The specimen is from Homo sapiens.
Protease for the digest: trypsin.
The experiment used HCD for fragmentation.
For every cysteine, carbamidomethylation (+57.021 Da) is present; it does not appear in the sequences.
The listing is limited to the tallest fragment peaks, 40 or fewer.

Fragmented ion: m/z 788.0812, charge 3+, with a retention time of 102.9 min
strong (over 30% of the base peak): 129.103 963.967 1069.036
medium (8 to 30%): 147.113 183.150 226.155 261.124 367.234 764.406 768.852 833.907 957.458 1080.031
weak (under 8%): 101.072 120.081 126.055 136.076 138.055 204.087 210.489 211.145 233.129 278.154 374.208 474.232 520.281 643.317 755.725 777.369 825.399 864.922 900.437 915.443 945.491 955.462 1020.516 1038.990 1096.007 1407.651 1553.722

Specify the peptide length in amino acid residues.
21 residues.

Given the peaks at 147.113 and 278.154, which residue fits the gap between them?
A gap of 131.041 fits methionine (M), residue mass 131.040.

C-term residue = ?
Lysine (K).

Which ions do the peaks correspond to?
963.97 y17(2+)
129.10 y1-H2O
1069.04 y19(2+)
226.16 b2
183.15 int. PI-CO
261.12 y2-NH3
768.85 y14-NH3(2+)
147.11 y1
833.91 y15(2+)
136.08 imm(Y)
211.15 int. PI
278.15 y2
520.28 y4
777.37 y14(2+)
755.73 y20(3+)
825.40 y15-NH3(2+)
1020.52 y18(2+)
915.44 y16(2+)
955.46 y17-NH3(2+)
1553.72 y14
374.21 y3-NH3

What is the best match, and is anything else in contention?
1) PKPIPYIYGSRGPTEADELMK	99%